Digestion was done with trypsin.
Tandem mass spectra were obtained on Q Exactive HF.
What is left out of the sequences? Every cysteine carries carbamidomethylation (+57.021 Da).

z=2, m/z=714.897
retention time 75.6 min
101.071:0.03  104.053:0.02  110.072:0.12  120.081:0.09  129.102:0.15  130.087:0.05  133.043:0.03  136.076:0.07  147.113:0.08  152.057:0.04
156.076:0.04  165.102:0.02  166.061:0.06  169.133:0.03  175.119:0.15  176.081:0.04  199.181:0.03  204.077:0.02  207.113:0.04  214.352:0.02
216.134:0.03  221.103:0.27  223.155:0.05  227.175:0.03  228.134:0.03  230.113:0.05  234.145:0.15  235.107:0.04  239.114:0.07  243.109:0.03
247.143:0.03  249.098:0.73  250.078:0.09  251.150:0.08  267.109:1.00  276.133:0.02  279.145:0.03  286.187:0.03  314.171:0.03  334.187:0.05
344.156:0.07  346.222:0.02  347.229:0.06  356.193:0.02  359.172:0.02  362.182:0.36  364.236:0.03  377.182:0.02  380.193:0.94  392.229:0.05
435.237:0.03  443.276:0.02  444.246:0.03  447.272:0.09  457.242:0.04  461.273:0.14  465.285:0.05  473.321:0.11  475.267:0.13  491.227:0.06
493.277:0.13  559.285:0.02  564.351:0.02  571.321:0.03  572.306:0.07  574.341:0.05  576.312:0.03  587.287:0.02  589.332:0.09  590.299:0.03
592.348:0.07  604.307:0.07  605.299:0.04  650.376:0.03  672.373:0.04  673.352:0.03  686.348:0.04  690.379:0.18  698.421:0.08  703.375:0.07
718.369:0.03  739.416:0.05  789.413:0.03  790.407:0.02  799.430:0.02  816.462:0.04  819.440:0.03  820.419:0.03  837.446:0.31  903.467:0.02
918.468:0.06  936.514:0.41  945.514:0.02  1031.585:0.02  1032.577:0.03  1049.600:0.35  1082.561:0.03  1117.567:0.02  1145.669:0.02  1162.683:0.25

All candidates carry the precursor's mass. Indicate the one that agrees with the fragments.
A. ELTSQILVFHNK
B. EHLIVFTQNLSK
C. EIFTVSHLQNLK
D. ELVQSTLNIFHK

EHLIVFTQNLSK, option B.

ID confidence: secure, 99%
Fragment matches: {"101.071": "Q immonium", "110.072": "H immonium", "120.081": "F immonium", "129.102": "y1-18", "130.087": "y1-17", "147.113": "y1", "199.181": "internal LI-28", "216.134": "y2-18", "223.155": "internal HL-28", "227.175": "internal LI", "228.134": "internal NL", "230.113": "internal TQ", "234.145": "y2", "239.114": "a2", "243.109": "internal QN", "247.143": "internal VF", "249.098": "b2-18", "251.150": "internal HL", "267.109": "b2", "344.156": "internal TQN", "347.229": "y3", "356.193": "internal QNL", "359.172": "internal FTQ-18", "362.182": "b3-18", "364.236": "internal HLI", "377.182": "internal FTQ", "380.193": "b3", "444.246": "y4-17", "457.242": "internal TQNL", "461.273": "y4", "465.285": "a4", "475.267": "b4-18", "491.227": "internal FTQN", "493.277": "b4", "564.351": "a5", "571.321": "y5-18", "572.306": "y5-17", "589.332": "y5", "592.348": "b5", "650.376": "y11(2+)", "672.373": "y6-18", "673.352": "y6-17", "690.379": "y6", "739.416": "b6", "819.440": "y7-18", "820.419": "y7-17", "837.446": "y7", "936.514": "y8", "1031.585": "y9-18", "1032.577": "y9-17", "1049.600": "y9", "1082.561": "b9", "1162.683": "y10"}